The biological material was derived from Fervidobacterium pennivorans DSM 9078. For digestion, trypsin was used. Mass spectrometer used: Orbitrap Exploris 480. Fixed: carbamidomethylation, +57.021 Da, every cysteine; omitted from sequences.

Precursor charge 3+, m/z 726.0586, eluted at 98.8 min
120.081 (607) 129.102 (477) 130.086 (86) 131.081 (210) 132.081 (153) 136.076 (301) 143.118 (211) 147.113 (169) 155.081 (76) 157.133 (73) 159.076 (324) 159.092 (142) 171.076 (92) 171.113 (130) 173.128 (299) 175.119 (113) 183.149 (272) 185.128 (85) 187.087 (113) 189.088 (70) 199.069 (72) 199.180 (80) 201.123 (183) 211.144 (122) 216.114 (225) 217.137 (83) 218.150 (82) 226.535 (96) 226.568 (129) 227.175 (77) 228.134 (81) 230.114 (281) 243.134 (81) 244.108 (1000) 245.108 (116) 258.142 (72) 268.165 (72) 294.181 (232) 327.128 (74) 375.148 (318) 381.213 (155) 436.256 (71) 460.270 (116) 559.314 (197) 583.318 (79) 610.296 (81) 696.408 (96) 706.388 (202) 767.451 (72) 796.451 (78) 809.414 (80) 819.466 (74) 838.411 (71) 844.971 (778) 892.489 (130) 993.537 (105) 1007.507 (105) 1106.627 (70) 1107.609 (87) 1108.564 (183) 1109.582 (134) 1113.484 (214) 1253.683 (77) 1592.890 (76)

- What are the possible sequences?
  GWMLPPGLAFIAINDKAYAK
Assignment confidence: very high

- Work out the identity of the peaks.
  120.081	F immonium
129.102	y1-H2O
130.086	y1-NH3
136.076	Y immonium
143.118	internal GL-CO
147.113	y1
155.081	internal PG
157.133	internal LA-CO
159.092	W immonium
171.113	internal GL
183.149	internal LP-CO
185.128	internal LA
201.123	y2-NH3
211.144	internal LP
216.114	a2
218.150	y2
228.134	internal IN
244.108	b2
268.165	internal PGL
375.148	b3
381.213	y3
436.256	internal PPGLA
796.451	y15²⁺
809.414	y7
844.971	y16²⁺
993.537	y9
1106.627	y10
1253.683	y11

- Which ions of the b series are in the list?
  b2 and b3.

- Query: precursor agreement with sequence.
  Theory gives m/z 726.0590; the error is then -0.5 ppm.

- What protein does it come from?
  Serine-pyruvate aminotransferase/archaeal aspartate aminotransferase (Ferpe_0342, H9UAE0), residues 192 to 211.

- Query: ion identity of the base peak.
  m/z 244.108 = b2; the first 2 residues (GW), charge 1+.